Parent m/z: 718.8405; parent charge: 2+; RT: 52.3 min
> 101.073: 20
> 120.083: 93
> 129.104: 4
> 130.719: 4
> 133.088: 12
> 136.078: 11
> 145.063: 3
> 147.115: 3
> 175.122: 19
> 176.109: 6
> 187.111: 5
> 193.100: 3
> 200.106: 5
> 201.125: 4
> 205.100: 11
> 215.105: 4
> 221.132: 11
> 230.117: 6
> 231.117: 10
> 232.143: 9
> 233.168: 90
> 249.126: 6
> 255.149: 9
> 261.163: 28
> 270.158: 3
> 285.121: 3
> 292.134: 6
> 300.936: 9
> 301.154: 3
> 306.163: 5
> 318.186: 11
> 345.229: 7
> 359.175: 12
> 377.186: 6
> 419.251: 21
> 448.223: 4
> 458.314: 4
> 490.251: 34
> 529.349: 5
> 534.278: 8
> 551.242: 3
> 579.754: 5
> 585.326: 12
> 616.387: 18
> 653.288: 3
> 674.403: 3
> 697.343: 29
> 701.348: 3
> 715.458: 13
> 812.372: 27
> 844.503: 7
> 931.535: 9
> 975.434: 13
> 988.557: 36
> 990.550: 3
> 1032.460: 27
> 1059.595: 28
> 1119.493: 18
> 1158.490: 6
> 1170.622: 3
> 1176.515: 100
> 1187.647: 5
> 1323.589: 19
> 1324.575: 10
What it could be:
  IFGSGYDYDLMR [near certain]
Mods: none
Elemental formula: C65H93N15O20S
Precursor error: +15.5 ppm
Explained intensity: 60%
Bond coverage: 11 of 11
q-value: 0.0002
Protein: Glycosyltransferase family 4 protein (CNY62_02900, A0A1D2KXV3)
Position in protein: 243-254
Protein's organism: Brochothrix thermosphacta
Observed mass: 1435.666 Da
Residues the ladder does not order: none
What each peak is: 120.08 immonium F; 136.08 immonium Y; 145.06 GS internal; 175.12 y1; 205.10 FG internal; 233.17 a2; 261.16 b2; 292.13 FGS internal; 306.16 y2; 318.19 b3; 419.25 y3; 534.28 y4; 551.24 y9-H2O^2+; 579.75 y10-H2O^2+; 653.29 y11-H2O^2+; 697.34 y5; 812.37 y6; 975.43 y7; 1032.46 y8; 1119.49 y9; 1176.52 y10; 1323.59 y11

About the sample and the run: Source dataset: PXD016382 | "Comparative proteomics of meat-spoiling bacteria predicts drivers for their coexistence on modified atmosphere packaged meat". Recorded for this sample: material: bacterial cells; medium: meat simulation medium; time: exponential growth phase. The digesting enzyme was trypsin. Acquisition: HCD on Q Exactive HF-X.